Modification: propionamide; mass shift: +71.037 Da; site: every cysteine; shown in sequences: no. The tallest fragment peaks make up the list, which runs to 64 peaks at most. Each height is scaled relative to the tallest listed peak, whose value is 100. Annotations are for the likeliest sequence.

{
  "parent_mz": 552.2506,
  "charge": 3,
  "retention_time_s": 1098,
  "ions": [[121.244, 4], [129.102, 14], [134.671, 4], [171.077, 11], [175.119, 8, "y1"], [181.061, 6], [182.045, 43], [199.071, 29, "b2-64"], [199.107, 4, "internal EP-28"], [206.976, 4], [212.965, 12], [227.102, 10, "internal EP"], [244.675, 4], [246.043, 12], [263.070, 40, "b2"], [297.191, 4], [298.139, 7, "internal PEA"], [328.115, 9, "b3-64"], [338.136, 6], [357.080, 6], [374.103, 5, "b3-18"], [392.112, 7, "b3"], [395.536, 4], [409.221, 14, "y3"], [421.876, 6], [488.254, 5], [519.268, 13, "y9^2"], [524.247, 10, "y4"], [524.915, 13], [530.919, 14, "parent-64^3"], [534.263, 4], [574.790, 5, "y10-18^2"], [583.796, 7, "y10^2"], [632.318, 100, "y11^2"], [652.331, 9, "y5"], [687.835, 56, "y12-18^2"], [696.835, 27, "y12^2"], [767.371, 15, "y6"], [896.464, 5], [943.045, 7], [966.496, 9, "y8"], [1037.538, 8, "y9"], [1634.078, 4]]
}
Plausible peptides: {"DM(ox)EPEAAKDKDSFR": "secure"}
Modified residues: oxidation on M2
Formula: C68H107N19O27S
Calculated monoisotopic mass: 1653.7305 Da
Bonds covered: 10 of 13
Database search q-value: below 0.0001

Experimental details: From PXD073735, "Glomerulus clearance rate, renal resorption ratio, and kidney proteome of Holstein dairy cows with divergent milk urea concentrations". The material is from Bos taurus. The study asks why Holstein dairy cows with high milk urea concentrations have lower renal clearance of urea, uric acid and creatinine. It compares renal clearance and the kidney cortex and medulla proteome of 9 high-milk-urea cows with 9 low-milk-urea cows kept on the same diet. Sample details: strain: German Holstein; material: kidney cortex and medulla; medium: total mixed ration, 15% crude protein. The proteins underwent trypsin digestion. Instrument: Q Exactive HF.